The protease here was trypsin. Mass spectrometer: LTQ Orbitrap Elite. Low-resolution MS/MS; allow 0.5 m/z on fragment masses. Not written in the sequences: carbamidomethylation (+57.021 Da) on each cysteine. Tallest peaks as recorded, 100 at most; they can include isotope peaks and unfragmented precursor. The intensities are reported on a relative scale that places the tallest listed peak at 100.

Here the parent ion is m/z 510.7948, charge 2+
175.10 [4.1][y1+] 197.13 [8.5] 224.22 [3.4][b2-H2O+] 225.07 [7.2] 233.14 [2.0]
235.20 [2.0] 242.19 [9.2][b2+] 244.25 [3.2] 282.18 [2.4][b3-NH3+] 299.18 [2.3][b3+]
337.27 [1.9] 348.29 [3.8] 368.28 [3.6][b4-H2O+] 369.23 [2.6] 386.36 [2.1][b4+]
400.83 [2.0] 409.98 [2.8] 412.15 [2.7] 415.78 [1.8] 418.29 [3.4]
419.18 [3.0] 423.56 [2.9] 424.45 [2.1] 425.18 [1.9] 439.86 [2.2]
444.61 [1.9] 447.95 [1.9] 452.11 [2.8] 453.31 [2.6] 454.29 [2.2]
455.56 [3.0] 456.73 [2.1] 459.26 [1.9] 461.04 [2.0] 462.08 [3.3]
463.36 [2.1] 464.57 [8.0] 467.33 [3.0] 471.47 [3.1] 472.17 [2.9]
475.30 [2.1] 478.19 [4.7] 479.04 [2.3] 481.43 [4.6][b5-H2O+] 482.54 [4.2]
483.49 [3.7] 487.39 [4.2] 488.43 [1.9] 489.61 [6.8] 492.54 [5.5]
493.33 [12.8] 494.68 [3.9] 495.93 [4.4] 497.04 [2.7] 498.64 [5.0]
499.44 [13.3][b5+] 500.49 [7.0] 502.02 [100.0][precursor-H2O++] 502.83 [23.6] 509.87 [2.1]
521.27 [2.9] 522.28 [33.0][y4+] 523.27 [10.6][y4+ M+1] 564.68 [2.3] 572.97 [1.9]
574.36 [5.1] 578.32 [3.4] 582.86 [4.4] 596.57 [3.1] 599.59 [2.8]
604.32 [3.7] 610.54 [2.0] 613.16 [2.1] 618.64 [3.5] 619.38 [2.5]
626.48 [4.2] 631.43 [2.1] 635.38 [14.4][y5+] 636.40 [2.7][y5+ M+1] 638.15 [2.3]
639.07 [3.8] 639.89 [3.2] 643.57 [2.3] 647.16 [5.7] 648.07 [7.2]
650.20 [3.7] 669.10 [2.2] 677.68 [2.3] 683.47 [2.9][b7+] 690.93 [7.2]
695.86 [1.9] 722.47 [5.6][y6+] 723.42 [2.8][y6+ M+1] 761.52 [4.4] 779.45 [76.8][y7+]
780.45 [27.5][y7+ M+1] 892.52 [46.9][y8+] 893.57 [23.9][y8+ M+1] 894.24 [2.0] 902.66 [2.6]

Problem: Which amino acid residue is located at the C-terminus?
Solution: Arginine, symbol R.

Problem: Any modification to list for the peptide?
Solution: None.

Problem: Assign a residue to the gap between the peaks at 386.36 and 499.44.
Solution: Subtraction gives 113.08, which matches the residue mass of leucine or isoleucine (L/I) (113.08).

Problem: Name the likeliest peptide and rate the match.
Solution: KLGSLPSYR [0.99]

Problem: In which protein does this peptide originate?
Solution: Mitochondrial RNA binding complex 1 subunit (Tb04.1D20.380, Q57Y19), residues 411 to 419; number of other genes with the same peptide: 1.

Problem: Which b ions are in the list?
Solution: b2, b3, b4, b5 and b7.